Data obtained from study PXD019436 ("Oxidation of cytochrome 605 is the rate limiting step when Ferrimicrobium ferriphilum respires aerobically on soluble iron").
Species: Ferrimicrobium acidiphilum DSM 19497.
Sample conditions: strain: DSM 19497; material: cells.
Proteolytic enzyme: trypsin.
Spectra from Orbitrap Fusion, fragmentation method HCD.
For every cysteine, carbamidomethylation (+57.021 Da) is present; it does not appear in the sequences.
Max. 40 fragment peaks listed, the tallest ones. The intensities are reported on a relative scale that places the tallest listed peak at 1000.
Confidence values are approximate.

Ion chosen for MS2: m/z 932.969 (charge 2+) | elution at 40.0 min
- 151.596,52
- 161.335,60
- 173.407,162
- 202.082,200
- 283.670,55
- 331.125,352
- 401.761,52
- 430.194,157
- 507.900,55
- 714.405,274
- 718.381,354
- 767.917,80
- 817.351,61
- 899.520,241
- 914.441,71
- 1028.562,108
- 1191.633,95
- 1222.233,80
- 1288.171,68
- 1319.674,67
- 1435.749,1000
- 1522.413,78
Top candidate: NSEVPFYEPGLADLVSK (90%)
Molecular formula: C85H129N19O28
Matched intensity: 70%
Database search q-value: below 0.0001
Protein match: UDP-glucose 6-dehydrogenase (tuaD, A0A0D8FUI7)
Neutral mass: 1863.923 Da
What each peak is: 202.08 (b2); 331.13 (b3); 430.19 (b4); 718.38 (y13^2); 767.92 (y14^2); 899.52 (y9); 1028.56 (y10); 1191.63 (y11); 1435.75 (y13)